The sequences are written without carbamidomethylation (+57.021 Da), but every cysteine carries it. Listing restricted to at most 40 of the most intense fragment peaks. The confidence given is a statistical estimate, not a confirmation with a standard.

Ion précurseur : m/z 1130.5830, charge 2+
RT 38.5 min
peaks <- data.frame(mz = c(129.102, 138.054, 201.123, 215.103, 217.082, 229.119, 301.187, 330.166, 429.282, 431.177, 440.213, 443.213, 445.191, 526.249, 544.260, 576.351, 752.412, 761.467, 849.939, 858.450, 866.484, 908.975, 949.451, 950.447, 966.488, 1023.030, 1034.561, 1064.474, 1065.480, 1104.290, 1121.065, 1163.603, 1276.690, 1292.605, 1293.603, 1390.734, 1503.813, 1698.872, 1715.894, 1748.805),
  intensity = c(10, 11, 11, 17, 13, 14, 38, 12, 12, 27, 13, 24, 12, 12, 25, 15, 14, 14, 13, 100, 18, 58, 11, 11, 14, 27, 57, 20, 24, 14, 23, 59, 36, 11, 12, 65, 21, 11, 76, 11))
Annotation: {"y16++": 858.450, "y16": 1715.894, "y13": 1390.734, "y11": 1163.603, "y17++": 908.975, "y10": 1034.561, "y3": 301.187, "y12": 1276.690, "y19++": 1023.030, "b5": 544.260, "b4": 443.213, "p-H2O++": 1121.065, "y14": 1503.813, "b2": 215.103, "y5": 576.351, "y14++": 752.412, "y7": 761.467, "y18++": 966.488, "int. DI": 229.119, "int. PDIN": 440.213, "int. DT": 217.082, "y16-NH3++": 849.939, "int. IDT": 330.166, "int. DIDT": 445.191, "y4": 429.282, "b5-H2O": 526.249, "int. DI-CO": 201.123, "y16-NH3": 1698.872, "y1-H2O": 129.102}
What it could be: {"VDIDTPDINIEGSEGKFKGPK isolated at M+1": "99%"}
Molecular formula: C99H159N25O35 | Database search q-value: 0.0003 | Measured neutral mass: 2259.151 Da (M+1 peak)

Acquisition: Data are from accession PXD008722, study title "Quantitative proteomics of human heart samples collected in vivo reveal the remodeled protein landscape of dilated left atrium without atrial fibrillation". The biological material was derived from Homo sapiens. Experimental condition: material: right atrium biopsy; clinical group: mitral valve regurgitation; fraction: 7. Proteolysis was carried out with trypsin. MS2 spectra: HCD, acquired on Q Exactive.